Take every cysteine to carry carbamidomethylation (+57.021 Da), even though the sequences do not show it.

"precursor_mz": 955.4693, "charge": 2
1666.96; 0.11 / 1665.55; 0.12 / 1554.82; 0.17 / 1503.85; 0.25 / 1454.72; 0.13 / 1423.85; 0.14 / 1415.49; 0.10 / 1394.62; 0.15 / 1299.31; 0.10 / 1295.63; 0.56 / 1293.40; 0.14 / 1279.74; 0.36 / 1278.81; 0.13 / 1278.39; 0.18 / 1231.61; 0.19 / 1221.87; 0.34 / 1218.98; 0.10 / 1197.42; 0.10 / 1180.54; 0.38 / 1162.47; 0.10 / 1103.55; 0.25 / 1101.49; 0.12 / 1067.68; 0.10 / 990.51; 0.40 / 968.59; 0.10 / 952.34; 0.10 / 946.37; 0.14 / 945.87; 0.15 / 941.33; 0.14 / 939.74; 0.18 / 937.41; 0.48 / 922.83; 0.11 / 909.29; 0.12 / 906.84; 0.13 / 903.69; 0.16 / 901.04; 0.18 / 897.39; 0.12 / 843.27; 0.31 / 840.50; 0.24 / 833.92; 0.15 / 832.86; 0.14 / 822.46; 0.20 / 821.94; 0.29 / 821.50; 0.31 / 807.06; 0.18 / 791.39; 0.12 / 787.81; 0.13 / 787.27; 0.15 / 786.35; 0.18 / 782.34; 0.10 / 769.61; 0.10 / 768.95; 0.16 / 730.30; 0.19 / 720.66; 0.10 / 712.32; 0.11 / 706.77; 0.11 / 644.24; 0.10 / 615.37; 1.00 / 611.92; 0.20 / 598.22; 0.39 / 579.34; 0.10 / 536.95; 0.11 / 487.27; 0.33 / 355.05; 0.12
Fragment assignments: 487.27 [y(5)], 615.37 [y(6)], 730.30 [y(7)], 843.27 [y(8)], 990.51 [y(9)], 1103.55 [y(10)], 1231.61 [y(11)], 1503.85 [y(14)], 833.92 [y(15)++], 1180.54 [b(10)], 1295.63 [b(11)], 598.22 [y(6)-NH3], 1162.47 [b(10)-H2O], 712.32 [y(7)-H2O or b(12)++], 946.37 [precursor-H2O++]
Candidates: {"DKYGTNQLFLDQPSAGR": 0.99}
Elemental formula: C83H128N24O28
Monoisotopic mass: 1908.9330 Da
Share of listed intensity explained: 38%
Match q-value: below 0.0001
Source protein: Uncharacterized protein (AB1Y20_020110, A0AB34JU89)
Species: Prymnesium parvum
Observed mass: 1908.924 Da

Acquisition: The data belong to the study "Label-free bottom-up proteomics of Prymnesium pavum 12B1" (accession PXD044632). Biological source: Prymnesium parvum. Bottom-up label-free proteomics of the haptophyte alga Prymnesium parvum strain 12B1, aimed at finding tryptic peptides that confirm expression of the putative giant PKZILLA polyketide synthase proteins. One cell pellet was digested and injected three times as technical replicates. Digestion enzyme: trypsin. Spectra from Orbitrap Fusion, fragmentation method CID. Fragments were measured at unit resolution, so match them within 0.5 m/z.